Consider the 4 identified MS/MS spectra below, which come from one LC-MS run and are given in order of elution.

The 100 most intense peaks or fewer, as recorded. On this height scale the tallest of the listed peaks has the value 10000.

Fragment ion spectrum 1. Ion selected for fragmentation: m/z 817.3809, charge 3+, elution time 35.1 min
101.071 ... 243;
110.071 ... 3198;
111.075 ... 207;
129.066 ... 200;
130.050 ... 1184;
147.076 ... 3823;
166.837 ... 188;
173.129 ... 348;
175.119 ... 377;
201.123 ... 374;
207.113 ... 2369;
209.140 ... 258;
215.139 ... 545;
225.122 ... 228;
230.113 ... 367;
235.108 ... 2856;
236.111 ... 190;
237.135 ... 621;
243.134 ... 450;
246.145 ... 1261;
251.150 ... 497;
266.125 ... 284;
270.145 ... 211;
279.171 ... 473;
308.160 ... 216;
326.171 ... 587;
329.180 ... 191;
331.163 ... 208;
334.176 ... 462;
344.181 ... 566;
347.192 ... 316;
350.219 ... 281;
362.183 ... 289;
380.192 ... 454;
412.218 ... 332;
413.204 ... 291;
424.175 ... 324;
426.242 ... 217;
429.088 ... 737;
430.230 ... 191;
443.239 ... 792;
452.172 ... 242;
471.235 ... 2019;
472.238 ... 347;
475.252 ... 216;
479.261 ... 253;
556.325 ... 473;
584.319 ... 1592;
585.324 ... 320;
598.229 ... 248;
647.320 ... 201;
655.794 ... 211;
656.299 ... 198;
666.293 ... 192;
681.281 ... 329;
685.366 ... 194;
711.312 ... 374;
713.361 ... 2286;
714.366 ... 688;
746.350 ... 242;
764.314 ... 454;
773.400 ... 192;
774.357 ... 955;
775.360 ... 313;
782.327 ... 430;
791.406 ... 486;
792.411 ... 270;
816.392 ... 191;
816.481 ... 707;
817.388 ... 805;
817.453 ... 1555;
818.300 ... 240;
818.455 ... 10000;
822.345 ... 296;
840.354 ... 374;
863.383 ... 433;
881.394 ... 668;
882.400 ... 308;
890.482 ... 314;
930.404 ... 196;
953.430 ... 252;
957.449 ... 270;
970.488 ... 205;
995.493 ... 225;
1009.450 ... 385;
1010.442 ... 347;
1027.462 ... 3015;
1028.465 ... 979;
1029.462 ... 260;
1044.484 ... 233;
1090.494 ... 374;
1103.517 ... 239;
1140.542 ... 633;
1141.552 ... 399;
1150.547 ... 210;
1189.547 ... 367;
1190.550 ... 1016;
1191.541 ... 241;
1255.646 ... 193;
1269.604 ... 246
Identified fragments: y1 +Q at 147.08, y2 +V at 246.15, y3 +T at 347.19, y4 +Q at 475.25, y8 at 930.40, y9 +P at 1027.46, y10 +L at 1140.54, b2 +SF at 235.11, b3 +V at 334.18, b4 +H at 471.24, b5 +L at 584.32, b6 +E at 713.36, b8 +PM[Oxidation] at 957.45, b9 +S at 1044.48, b11^2+ +HE at 655.79, y1-H2O at 129.07, y1-NH3 at 130.05, y3-H2O at 329.18, y9-H2O at 1009.45, a2 at 207.11, a4 at 443.24, a5 at 556.33, a6 at 685.37, internal TV-CO at 173.13, internal TV at 201.12, internal VH-CO at 209.14, internal LE-CO at 215.14, internal LE-H2O at 225.12, internal TQ at 230.11, internal VH at 237.14, internal LE at 243.13, internal HL at 251.15, internal TQT at 331.16, internal VHL at 350.22, internal HLE-H2O at 362.18, internal HLE at 380.19, internal TQTV at 430.23, internal PC[Carbamidomethyl]GH at 452.17, internal VHLE at 479.26, internal PM[Oxidation]SHE at 598.23, internal PC[Carbamidomethyl]GHTQ at 681.28, internal PM[Oxidation]SHEL at 711.31, imm. Q at 101.07, imm. H at 110.07, imm. H iso1 at 111.08, b2 iso1 at 236.11, b4 iso1 at 472.24, b5 iso1 at 585.32, b11^2+ iso1 at 656.30, b6 iso1 at 714.37, y9 iso1 at 1028.47, y9 iso2 at 1029.46, y10 iso1 at 1141.55
Leading candidate: SFVHLEPM[Oxidation]SHELPC[Carbamidomethyl]GHTQTVQ
Estimated probability: 98%
PTMs: oxidation on M8 and carbamidomethylation on C14
Elemental formula: C105H160N30O34S2
Matched intensity: 58%

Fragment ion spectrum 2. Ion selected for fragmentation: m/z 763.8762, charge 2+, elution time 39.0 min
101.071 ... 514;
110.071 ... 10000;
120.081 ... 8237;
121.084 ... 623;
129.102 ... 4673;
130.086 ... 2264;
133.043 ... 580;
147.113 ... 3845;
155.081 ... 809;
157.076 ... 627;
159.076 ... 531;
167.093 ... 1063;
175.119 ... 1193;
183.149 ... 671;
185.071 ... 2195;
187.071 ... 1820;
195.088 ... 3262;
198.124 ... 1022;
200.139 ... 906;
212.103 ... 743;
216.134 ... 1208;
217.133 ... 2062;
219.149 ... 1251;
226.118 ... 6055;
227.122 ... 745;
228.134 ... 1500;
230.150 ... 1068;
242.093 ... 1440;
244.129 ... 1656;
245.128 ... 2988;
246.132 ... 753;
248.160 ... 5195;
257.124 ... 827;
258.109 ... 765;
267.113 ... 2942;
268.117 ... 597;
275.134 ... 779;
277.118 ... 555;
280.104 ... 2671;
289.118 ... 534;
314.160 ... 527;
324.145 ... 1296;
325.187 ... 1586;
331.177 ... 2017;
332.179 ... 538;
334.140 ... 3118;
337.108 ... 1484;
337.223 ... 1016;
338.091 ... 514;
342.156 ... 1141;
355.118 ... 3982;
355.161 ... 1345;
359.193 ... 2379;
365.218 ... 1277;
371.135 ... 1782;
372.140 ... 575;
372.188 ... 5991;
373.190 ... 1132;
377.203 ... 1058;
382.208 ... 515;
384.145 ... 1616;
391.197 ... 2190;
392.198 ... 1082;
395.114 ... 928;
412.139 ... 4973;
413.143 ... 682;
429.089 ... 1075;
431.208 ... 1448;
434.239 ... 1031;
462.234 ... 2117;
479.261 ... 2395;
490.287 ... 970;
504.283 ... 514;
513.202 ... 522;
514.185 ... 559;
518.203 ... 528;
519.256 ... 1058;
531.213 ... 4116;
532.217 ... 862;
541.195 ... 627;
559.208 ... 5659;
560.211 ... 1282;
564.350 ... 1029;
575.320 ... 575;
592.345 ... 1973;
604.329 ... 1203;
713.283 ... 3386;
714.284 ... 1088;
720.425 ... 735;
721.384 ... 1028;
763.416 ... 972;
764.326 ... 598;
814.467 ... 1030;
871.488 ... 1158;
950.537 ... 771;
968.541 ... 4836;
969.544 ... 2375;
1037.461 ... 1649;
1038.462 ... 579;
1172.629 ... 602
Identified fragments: y1 +K at 147.11, y2 +T at 248.16, y3 +E at 377.20, y4 +I at 490.29, y5 +N at 604.33, y7 +PL at 814.47, y8 +G at 871.49, y9 +P at 968.54, y11 +GF at 1172.63, b3 +C[Carbamidomethyl]GH at 355.12, b4 +G at 412.14, b5 +F at 559.21, b7 +PG at 713.28, b10 +PLN at 1037.46, y1-H2O at 129.10, y1-NH3 at 130.09, y2-H2O at 230.15, y3-H2O at 359.19, y9-H2O at 950.54, b3-H2O at 337.11, b5-H2O at 541.20, a1 at 133.04, a4 at 384.15, a5 at 531.21, internal PG at 155.08, internal GH-CO at 167.09, internal GH at 195.09, internal LN-CO at 200.14, internal FP-CO at 217.13, internal LN at 228.13, internal FP at 245.13, internal PLN at 325.19, internal HGF at 342.16, internal PGPL at 365.22, internal GPLN at 382.21, internal PGPLN at 479.26, internal PGPLNI at 592.35, imm. H at 110.07, imm. F at 120.08, imm. F iso1 at 121.08, internal FP iso1 at 246.13, b4 iso1 at 413.14, a5 iso1 at 532.22, b5 iso1 at 560.21, b7 iso1 at 714.28, y9 iso1 at 969.54, b10 iso1 at 1038.46
Leading candidate: C[Carbamidomethyl]GHGFPGPLNIETK
Estimated probability: 99%
PTMs: carbamidomethylation on C1
Elemental formula: C67H103N19O20S
Matched intensity: 61%

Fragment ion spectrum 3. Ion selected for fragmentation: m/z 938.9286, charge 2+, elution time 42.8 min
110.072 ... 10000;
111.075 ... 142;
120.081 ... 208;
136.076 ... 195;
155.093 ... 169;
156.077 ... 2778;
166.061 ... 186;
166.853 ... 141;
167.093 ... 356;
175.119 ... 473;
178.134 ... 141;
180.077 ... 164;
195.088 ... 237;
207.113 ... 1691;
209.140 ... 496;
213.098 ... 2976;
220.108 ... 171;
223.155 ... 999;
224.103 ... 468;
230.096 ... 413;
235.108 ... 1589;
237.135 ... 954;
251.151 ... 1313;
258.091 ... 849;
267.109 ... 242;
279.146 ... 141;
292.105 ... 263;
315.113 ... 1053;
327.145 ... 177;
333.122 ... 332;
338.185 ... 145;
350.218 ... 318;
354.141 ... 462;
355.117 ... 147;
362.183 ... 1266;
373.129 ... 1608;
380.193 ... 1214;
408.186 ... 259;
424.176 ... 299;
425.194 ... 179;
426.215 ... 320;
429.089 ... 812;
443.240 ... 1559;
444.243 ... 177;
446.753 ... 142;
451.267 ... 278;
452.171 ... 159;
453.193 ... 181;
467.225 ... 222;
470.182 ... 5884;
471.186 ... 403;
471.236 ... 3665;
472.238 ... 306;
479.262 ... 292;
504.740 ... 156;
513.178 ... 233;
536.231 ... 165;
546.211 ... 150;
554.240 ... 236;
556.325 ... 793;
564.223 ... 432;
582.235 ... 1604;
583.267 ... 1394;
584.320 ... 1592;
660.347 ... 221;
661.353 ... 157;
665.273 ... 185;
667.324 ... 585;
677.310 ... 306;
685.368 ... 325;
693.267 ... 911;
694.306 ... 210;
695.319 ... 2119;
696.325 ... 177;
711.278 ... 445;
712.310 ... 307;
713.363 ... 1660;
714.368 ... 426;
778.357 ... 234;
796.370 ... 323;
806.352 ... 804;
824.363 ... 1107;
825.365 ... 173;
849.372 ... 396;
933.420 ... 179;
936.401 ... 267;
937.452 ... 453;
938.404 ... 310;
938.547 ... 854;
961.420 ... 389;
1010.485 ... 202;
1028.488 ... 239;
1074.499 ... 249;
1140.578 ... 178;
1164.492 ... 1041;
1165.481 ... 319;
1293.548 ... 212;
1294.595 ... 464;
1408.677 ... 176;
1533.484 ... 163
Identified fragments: y1 +H at 156.08, y2 +G at 213.10, y3 +C[Carbamidomethyl] at 373.13, y4 +P at 470.18, y5 +L at 583.27, y6 +E at 712.31, y7 +H at 849.37, y8 +S at 936.40, y10 +PM at 1164.49, y11 +E at 1293.55, b2 +SF at 235.11, b4 +VH at 471.24, b5 +L at 584.32, b6 +E at 713.36, b9 +PMS at 1028.49, b11 +HE at 1294.60, y2-H2O at 195.09, y3-H2O at 355.12, y4-H2O at 452.17, b9-H2O at 1010.49, a2 at 207.11, a4 at 443.24, a5 at 556.33, a6 at 685.37, internal VH-CO at 209.14, internal HL-CO at 223.16, internal PC[Carbamidomethyl]-CO at 230.10, internal VH at 237.14, internal HL at 251.15, internal PC[Carbamidomethyl] at 258.09, internal HE at 267.11, internal PC[Carbamidomethyl]G at 315.11, internal VHL at 350.22, internal SHE at 354.14, internal HLE-H2O at 362.18, internal HLE at 380.19, internal PMSH at 453.19, internal SHEL at 467.23, internal VHLE at 479.26, internal PMSHE at 582.24, internal PMSHEL at 695.32, imm. H at 110.07, imm. F at 120.08, imm. H iso1 at 111.08, a4 iso1 at 444.24, y4 iso1 at 471.19, b4 iso1 at 472.24, internal PMSHEL iso1 at 696.33, b6 iso1 at 714.37
Leading candidate: SFVHLEPMSHELPC[Carbamidomethyl]GH
Estimated probability: 99%
PTMs: carbamidomethylation on C14
Elemental formula: C82H121N23O24S2
Matched intensity: 78%

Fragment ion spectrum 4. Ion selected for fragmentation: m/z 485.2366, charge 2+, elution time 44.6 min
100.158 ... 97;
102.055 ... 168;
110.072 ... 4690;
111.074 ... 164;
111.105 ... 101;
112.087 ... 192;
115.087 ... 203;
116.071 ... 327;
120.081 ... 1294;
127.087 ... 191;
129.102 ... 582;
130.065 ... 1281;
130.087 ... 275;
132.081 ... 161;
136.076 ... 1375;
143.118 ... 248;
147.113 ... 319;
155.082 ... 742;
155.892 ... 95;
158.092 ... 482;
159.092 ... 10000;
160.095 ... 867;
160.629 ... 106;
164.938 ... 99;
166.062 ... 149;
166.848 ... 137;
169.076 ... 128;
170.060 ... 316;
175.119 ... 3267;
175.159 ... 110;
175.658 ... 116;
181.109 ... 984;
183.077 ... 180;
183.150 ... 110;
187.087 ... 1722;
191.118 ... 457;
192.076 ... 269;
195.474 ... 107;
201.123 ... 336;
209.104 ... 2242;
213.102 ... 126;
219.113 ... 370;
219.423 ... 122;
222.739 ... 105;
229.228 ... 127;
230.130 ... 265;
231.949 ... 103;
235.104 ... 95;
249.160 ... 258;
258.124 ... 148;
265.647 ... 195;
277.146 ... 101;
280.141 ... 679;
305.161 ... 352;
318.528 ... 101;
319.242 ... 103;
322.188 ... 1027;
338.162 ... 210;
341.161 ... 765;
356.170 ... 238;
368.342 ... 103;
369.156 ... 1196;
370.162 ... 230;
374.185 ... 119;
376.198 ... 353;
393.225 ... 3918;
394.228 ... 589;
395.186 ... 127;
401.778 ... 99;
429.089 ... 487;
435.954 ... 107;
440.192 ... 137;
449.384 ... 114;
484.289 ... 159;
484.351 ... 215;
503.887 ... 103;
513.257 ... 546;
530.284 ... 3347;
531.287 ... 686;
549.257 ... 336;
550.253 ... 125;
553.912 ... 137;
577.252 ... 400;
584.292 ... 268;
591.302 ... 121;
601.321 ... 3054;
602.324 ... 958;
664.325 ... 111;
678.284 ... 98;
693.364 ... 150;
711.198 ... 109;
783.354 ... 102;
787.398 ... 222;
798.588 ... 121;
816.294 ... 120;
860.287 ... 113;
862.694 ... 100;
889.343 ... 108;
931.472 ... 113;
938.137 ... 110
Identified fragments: y1 +R at 175.12, y2 +F at 322.19, y3 +A at 393.23, y4 +H at 530.28, y4^2+ at 265.65, y5 +A at 601.32, y6 +W at 787.40, b2 +[Gln->pyro-Glu]-QA at 183.08, b3 +W at 369.16, b4 +A at 440.19, b5 +H at 577.25, y1-NH3 at 158.09, y2-NH3 at 305.16, y3-NH3 at 376.20, y4-NH3 at 513.26, y5-NH3 at 584.29, a2 at 155.08, a3 at 341.16, a5 at 549.26, internal AH-CO at 181.11, internal AF-CO at 191.12, internal AH at 209.10, internal AF at 219.11, internal AW-CO at 230.13, internal AW at 258.12, internal AHA at 280.14, internal HAF at 356.17, internal WAH at 395.19, imm. H at 110.07, imm. R-NH3 at 112.09, imm. F at 120.08, imm. W at 159.09, imm. H iso1 at 111.07, imm. W iso1 at 160.10, b3 iso1 at 370.16, y3 iso1 at 394.23, y4 iso1 at 531.29, y5 iso1 at 602.32
Leading candidate: [Gln->pyro-Glu]-QAWAHAFR
Estimated probability: 99%
PTMs: cyclisation to pyroglutamate on the N-terminus
Elemental formula: C46H60N14O10
Matched intensity: 77%

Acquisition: In terms of species, the sample is from Homo sapiens. Precursors were fragmented using HCD.